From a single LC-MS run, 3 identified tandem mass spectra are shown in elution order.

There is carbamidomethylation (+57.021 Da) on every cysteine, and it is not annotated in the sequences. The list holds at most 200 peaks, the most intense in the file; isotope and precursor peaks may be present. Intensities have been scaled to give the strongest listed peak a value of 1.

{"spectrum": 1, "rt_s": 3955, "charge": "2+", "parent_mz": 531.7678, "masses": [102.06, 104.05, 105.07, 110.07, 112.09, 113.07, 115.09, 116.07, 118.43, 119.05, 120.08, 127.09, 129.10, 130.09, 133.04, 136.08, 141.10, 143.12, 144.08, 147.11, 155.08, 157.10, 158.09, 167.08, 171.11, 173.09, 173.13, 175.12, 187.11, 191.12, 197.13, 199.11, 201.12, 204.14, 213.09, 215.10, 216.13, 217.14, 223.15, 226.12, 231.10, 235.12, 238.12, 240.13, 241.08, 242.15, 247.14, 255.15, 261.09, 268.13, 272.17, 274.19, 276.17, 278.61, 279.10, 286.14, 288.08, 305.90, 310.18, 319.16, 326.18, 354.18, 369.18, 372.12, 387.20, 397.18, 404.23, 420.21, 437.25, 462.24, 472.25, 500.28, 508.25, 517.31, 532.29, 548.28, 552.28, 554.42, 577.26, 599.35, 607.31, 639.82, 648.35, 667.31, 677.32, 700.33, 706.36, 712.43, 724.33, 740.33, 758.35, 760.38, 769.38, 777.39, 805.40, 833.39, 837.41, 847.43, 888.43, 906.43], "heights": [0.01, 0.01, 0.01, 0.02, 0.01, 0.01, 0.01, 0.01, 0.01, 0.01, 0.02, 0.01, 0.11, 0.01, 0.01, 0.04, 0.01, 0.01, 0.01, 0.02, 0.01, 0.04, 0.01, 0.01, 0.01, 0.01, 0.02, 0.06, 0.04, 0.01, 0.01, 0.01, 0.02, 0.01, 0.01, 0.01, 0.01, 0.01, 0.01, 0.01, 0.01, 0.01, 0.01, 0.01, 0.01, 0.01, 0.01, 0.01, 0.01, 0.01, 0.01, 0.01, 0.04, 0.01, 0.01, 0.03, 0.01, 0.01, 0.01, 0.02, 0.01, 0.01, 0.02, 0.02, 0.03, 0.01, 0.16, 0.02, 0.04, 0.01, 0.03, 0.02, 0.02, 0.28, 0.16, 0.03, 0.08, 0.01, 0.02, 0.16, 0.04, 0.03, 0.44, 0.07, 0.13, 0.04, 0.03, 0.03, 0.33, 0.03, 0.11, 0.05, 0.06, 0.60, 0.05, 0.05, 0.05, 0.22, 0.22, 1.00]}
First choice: GVEEMLQTR (99%)
Modifications: none
Error: +3.3 ppm
Bond coverage: 7 of 8
Measured neutral mass: 1061.521 Da
Order taken from the database: G1-V2
Fragment assignments: y1 = 175.12 | y2 = 276.17 | y3 = 404.23 | y4 = 517.31 | y5 = 648.35 | y6 = 777.39 | y7 = 906.43 | b2 = 157.10 | b3 = 286.14 | b8 = 888.43 | y1-17 = 158.09 | y3-17 = 387.20 | y4-17 = 500.28 | b3-18 = 268.13 | b4-18 = 397.18 | a2 = 129.10 | internal LQ = 242.15 | internal EM = 261.09 | immonium M = 104.05 | immonium R-17 = 112.09

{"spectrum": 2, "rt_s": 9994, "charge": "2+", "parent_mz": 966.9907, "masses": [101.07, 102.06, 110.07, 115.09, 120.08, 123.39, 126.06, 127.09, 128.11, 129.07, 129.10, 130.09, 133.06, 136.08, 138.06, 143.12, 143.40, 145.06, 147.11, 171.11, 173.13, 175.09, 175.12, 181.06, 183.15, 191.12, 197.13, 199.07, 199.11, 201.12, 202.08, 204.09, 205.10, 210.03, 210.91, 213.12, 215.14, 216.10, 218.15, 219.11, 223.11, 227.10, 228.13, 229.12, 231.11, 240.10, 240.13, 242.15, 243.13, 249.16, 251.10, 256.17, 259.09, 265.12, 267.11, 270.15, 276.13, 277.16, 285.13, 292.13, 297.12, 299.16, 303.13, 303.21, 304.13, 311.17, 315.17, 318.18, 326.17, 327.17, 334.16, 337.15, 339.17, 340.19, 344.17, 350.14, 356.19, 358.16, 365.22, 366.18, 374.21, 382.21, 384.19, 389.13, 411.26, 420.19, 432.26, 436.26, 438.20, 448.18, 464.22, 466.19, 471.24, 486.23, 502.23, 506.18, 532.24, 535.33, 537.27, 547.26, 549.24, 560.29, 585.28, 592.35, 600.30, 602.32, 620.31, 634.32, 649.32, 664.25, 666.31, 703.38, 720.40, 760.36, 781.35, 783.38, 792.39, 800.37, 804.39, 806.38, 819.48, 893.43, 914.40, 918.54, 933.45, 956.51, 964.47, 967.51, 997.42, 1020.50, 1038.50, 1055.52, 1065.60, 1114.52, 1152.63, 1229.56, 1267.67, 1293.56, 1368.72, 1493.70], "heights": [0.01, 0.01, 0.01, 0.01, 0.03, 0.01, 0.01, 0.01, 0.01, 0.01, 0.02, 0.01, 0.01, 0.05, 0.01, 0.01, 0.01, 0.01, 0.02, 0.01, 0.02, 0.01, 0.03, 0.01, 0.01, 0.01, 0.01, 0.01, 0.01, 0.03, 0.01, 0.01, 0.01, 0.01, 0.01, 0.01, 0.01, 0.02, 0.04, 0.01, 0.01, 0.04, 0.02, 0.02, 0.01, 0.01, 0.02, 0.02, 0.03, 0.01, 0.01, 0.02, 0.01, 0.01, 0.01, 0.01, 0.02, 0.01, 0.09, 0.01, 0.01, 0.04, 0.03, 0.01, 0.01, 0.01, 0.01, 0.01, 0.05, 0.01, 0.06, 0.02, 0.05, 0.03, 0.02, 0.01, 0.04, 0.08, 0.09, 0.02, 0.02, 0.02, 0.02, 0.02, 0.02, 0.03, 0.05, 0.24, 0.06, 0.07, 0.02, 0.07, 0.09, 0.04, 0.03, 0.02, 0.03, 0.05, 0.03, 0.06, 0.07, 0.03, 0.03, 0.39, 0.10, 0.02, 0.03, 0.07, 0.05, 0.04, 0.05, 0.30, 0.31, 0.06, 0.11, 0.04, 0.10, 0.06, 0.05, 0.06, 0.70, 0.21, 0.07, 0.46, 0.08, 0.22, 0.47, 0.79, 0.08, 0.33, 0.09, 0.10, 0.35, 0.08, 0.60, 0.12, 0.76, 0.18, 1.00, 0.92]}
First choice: VTGGSYTDSFVVQGVAFAK (99%)
Modifications: none
Error: +2.0 ppm
Bond coverage: 15 of 18
Organism: Toxoplasma gondii
Measured neutral mass: 1931.967 Da
Order taken from the database: V1-T2, S5-Y6
Fragment assignments: y1 = 147.11 | y2 = 218.15 | y3 = 365.22 | y4 = 436.26 | y5 = 535.33 | y6 = 592.35 | y7 = 720.40 | y8 = 819.48 | y9 = 918.54 | y10 = 1065.60 | y11 = 1152.63 | y12 = 1267.67 | y13 = 1368.72 | b2 = 201.12 | b4 = 315.17 | b7 = 666.31 | b8 = 781.35 | b11 = 1114.52 | y1-18 = 129.10 | y1-17 = 130.09 | y7-17 = 703.38 | b3-18 = 240.13 | b5-18 = 384.19 | b6-18 = 547.26 | b10-18 = 997.42 | a2 = 173.13 | internal VA-28 = 143.12 | internal GS = 145.06 | internal VA = 171.11 | internal AF-28 = 191.12 | internal GGS = 202.08 | internal TGG = 216.10 | internal AF = 219.11 | internal SY-28 = 223.11 | internal VQ = 228.13 | internal SY = 251.10 | internal YT = 265.12 | internal TGGS = 303.13 | internal VAF = 318.18 | internal DSF = 350.14 | immonium Q = 101.07 | immonium F = 120.08 | immonium Y = 136.08

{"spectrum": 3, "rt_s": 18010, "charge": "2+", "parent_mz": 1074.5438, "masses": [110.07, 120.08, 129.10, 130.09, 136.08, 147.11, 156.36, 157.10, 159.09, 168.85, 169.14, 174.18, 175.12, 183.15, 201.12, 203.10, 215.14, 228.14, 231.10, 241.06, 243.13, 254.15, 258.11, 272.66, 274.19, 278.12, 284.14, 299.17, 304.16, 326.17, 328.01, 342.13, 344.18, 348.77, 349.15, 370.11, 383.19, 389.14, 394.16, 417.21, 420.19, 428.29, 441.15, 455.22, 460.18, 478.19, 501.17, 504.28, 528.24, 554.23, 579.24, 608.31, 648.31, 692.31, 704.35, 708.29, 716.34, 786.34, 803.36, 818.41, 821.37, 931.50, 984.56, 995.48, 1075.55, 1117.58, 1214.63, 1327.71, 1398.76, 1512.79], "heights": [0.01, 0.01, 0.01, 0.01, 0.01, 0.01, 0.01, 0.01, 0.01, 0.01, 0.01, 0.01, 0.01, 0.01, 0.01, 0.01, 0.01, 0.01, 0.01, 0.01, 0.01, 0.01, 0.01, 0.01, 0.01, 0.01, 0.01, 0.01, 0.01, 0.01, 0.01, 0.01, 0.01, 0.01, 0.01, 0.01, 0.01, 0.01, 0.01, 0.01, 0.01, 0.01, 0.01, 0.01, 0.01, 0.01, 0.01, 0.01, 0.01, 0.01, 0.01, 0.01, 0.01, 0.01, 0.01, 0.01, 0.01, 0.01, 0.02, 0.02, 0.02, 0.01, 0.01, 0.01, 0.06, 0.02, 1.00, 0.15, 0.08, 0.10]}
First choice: IETEYNALPWLQWTVER (90%)
Modifications: none
Error: +2.0 ppm
Bond coverage: 12 of 16
Organism: Toxoplasma gondii
Measured neutral mass: 2147.073 Da
Order taken from the database: I1-E2, E4-Y5, Q12-W13, T14-V15
Fragment assignments: y1 = 175.12 | y2 = 304.16 | y4 = 504.28 | y6 = 818.41 | y7 = 931.50 | y8 = 1117.58 | y9 = 1214.63 | y10 = 1327.71 | y11 = 1398.76 | y12 = 1512.79 | b2 = 243.13 | b3 = 344.18 | b7 = 821.37 | b3-18 = 326.17 | b4-18 = 455.22 | b7-18 = 803.36 | a2 = 215.14 | internal TV = 201.12 | internal ET-28 = 203.10 | internal ET = 231.10 | internal PW = 284.14 | internal NAL = 299.17 | internal YNA = 349.15 | internal TEY = 394.16 | internal EYNA = 478.19 | immonium Y = 136.08 | immonium W = 159.09

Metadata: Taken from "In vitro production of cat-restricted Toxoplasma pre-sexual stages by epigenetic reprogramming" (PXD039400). Organisms in this study: Homo sapiens and Toxoplasma gondii RH. The study tests whether the transcription factors AP2XII-1 and AP2XI-2 repress merozoite genes in Toxoplasma tachyzoites. Human fibroblasts were infected with an RH strain in which both factors carry auxin-inducible degrons. The cells were treated with indole-3-acetic acid for 24, 32 or 48 h or mock-treated, and whole-proteome changes were measured in three biological replicates per condition. Experimental condition: strain: RH AP2XII-1 mAID / AP2XI-2 mAID; material: infected human foreskin fibroblast cells; genotype: AP2XII-1 and AP2XI-2 conditional double knockdown (auxin-inducible degron); treatment: indole-3-acetic acid (AP2 depletion); time: 48 h; medium: DMEM with 10% fetal bovine serum. Proteolysis was carried out with trypsin. Mass spectrometer: Q Exactive HF.